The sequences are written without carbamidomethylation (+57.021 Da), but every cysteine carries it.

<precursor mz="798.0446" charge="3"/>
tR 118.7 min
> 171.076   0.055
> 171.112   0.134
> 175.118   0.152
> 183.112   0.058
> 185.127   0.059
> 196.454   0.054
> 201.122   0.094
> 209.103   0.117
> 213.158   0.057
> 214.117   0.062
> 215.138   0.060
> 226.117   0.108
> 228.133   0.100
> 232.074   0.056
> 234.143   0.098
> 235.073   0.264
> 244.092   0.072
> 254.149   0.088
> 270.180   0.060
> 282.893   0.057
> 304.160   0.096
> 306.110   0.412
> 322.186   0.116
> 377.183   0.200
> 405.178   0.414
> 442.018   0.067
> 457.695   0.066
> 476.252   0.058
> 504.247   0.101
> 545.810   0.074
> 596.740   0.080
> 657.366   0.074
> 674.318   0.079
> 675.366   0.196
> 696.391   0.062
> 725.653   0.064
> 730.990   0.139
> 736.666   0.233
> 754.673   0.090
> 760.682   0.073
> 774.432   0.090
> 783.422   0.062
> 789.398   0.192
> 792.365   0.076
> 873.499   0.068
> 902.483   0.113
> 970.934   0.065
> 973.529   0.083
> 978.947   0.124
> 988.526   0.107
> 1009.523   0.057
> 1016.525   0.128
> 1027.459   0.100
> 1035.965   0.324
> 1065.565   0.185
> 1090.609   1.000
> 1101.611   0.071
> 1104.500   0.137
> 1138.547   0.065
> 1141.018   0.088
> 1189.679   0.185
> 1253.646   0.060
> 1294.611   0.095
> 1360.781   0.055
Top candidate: IAHNNYRNDYDNLNNWLSR
Probability correct: 99%
Mods: none | Chemical formula: C103H150N34O33 | Mass error: +0.6 ppm | Matched intensity: 23% | Bonds covered: 8 of 18 | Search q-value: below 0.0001 | Measured neutral mass: 2391.112 Da
Peak labels: 1035.965 = y16++, 736.666 = y17+++, 789.398 = y6, 175.118 = y1, 1104.500 = y17++, 1016.525 = y8, 978.947 = y15++, 322.186 = b3, 902.483 = y7, 1027.459 = y16-NH3++, 1294.611 = y10, 792.365 = precursor-NH3+++, 185.127 = b2

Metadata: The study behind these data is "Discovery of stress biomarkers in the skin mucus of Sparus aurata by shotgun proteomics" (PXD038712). Sampled organism(s): Sparus aurata. Recorded for this sample: material: skin mucus; treatment: hypoxia. The sample was digested using trypsin. The instrument in this experiment was Q Exactive.